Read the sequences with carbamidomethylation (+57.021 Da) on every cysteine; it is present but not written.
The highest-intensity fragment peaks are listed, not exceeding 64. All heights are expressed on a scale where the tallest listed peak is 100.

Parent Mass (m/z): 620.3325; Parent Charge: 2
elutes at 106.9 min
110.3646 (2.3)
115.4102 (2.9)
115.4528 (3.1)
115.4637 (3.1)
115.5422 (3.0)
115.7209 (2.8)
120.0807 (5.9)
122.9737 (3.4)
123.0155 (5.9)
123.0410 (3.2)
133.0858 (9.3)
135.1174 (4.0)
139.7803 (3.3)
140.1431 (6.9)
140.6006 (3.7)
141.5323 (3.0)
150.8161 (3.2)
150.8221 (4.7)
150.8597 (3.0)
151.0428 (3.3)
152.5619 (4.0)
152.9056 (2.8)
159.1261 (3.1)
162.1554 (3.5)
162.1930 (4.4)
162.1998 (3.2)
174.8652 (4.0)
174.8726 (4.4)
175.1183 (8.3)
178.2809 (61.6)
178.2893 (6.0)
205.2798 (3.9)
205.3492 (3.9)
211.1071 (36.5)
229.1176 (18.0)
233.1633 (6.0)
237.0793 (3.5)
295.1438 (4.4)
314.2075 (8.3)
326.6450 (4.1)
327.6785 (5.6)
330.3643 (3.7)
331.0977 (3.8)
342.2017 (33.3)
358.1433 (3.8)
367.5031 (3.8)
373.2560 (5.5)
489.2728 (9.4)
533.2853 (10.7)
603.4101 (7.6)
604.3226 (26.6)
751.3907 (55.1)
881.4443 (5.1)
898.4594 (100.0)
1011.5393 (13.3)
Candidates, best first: {"[Acetyl]-SVIFFACVVR": "very high, 99%"}
Modified residues: acetylation on the N-terminus
Formula: C58H90N14O14S
Calculated mass: 1238.6482 Da
Share of listed intensity explained: 60%
Bond coverage: 7 of 9
Protein match: Vesicle-trafficking protein SEC22c (SEC22C, Q9BRL7)
Organism: Homo sapiens
Observed mass: 1238.650 Da
Residues whose order the peaks leave open: S1-V2
Labelled peaks:
- 898.4594: y(7)
- 751.3907: y(6)
- 211.1071: b(2)-H2O
- 342.2017: b(3)
- 604.3226: y(5)
- 229.1176: b(2)
- 1011.5393: y(8)
- 533.2853: y(4)
- 489.2728: b(4)
- 175.1183: y(1)
- 314.2075: a(3)
- 120.0807: imm. F
- 373.2560: y(3)
- 295.1438: internal FF

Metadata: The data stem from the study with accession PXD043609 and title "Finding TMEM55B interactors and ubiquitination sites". Organism(s): Homo sapiens. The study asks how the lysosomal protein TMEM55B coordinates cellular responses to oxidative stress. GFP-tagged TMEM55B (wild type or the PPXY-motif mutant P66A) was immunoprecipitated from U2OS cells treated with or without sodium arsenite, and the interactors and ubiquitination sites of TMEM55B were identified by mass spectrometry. Sample conditions: strain: U2OS; material: cells; genotype: overexpression of TMEM55B-GFP; extract: GFP immunoprecipitation, gel bands. Protein digestion was performed with trypsin. Data were collected with HCD fragmentation on Orbitrap Fusion Lumos.